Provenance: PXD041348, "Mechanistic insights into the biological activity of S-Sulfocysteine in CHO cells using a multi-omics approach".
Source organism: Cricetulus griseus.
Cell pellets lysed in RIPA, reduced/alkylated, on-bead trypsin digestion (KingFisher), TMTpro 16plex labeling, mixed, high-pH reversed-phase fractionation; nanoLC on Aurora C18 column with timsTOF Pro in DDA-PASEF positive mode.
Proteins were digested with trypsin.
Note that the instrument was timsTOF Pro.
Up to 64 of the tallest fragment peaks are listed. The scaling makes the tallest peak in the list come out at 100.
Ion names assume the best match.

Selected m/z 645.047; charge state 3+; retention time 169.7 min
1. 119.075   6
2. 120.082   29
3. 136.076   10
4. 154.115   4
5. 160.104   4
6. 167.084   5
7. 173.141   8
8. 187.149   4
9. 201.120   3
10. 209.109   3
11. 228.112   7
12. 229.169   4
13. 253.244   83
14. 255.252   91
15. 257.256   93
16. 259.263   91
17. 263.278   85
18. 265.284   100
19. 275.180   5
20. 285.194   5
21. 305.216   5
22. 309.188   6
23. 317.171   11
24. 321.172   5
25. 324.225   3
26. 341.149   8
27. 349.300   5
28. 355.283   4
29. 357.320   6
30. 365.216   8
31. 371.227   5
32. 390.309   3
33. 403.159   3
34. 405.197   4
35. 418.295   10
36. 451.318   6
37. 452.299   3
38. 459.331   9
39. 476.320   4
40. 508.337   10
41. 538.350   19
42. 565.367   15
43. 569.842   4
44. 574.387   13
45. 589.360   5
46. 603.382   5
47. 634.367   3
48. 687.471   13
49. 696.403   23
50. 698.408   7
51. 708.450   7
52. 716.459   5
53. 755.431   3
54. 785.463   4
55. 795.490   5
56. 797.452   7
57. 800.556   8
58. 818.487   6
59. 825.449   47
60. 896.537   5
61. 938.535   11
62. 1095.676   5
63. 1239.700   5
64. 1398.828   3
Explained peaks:
mz,ion
451.32,y1
538.35,y2
708.45,y4
795.49,y5
896.54,y6
418.30,b1
565.37,b2
696.40,b3
825.45,b4
938.54,b5
390.31,a1
797.45,a4
120.08,immonium F
305.22,whole tag
What it could be:
1. (tmtpro)-IFMELVTSGLSK(tmtpro) (0.99)
PTMs: a TMTpro tag on the N-terminus and a TMTpro tag on K12
Chemical formula: C76[13C]14H151N15[15N]4O24S
Calculated monoisotopic mass: 1932.1251 Da
Explained intensity: 20%
Backbone bonds with an ion: 10 of 11
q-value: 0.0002
Precursor neutral mass: 1932.119 Da
Residues whose order the peaks leave open: G9-L10